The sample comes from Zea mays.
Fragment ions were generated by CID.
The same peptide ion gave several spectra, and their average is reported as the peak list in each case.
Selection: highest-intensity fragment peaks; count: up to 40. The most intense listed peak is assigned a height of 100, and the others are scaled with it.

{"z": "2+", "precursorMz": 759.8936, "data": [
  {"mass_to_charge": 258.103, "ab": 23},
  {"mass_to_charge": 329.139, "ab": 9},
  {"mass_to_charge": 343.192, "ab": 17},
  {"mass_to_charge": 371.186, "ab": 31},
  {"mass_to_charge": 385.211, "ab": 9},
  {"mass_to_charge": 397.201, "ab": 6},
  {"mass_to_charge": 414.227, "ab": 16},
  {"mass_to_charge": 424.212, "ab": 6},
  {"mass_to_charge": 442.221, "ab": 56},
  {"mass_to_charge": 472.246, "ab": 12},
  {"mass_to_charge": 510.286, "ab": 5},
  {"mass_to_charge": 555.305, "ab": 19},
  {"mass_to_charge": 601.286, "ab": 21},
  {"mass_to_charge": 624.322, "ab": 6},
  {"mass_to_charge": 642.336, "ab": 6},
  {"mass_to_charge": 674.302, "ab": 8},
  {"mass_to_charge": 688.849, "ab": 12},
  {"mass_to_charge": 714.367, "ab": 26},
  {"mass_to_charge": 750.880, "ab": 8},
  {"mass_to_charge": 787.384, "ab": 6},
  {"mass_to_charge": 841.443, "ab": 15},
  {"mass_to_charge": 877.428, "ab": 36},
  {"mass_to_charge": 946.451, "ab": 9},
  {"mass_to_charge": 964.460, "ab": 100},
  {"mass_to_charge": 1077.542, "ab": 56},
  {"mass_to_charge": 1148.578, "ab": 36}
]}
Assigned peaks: 385.211 y3+, 472.246 y4+, 601.286 y5+, 714.367 y6+, 877.428 y7+, 964.460 y8+, 1077.542 y9+, 1148.578 y10+, 688.849 y12++, 258.103 b3+, 371.186 b4+, 442.221 b5+, 555.305 b6+, 642.336 b7+, 946.451 y8-H2O+, 424.212 b5-H2O+, 624.322 b7-H2O+, 787.384 b8-H2O+, 343.192 a4+, 414.227 a5+, 750.880 p-H2O++
Leading candidate: AADLAISYLESHTK, 99%
Mods: none
Formula: C67H107N17O23
Calculated monoisotopic mass: 1517.7726 Da
Bond coverage: 10 of 13
Residues whose order the peaks leave open: H12-K14